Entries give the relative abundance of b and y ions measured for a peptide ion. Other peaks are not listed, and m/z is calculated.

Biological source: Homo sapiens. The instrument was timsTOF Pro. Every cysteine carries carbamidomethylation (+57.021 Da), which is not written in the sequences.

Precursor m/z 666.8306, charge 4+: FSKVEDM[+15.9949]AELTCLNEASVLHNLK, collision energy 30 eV
374.240(43%) y3
427.192(54%) b7(2+)
441.264(37%) y8(2+)
462.271(100%) b4
462.710(56%) b8(2+)
505.785(70%) y9(2+)
511.299(28%) y4
527.232(35%) b9(2+)
562.807(15%) y10(2+)
583.774(45%) b10(2+)
591.314(37%) b5
619.349(72%) y11(2+)
624.383(43%) y5
699.364(31%) y12(2+)
706.341(100%) b6
723.451(33%) y6
749.888(49%) y13(2+)
806.430(40%) y14(2+)
810.483(5%) y7
853.376(27%) b7
870.951(32%) y15(2+)
881.520(28%) y8
892.398(47%) b15(2+)
924.413(38%) b8
1053.456(19%) b9
1124.606(19%) y10
1166.540(19%) b10

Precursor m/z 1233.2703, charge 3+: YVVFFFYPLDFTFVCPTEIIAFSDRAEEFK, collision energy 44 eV
263.139(70%) b2
362.207(100%) b3
656.344(64%) b5
803.413(67%) b6
966.476(66%) b7
1204.086(57%) y20(2+)

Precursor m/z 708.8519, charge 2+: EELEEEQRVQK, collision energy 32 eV
275.171(100%) y2
658.399(81%) y5
787.442(55%) y6
916.485(53%) y7
1043.464(76%) b8
1045.527(77%) y8

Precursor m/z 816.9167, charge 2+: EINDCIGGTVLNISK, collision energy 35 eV
347.229(39%) y3
461.272(79%) y4
472.204(92%) b4
574.356(66%) y5
632.234(66%) b5
673.424(54%) y6
745.319(21%) b6
774.472(30%) y7
802.340(54%) b7
831.493(100%) y8
859.361(44%) b8
888.515(33%) y9
960.409(41%) b9
1001.599(62%) y10
1059.478(71%) b10
1161.630(33%) y11
1276.657(33%) y12
1390.699(33%) y13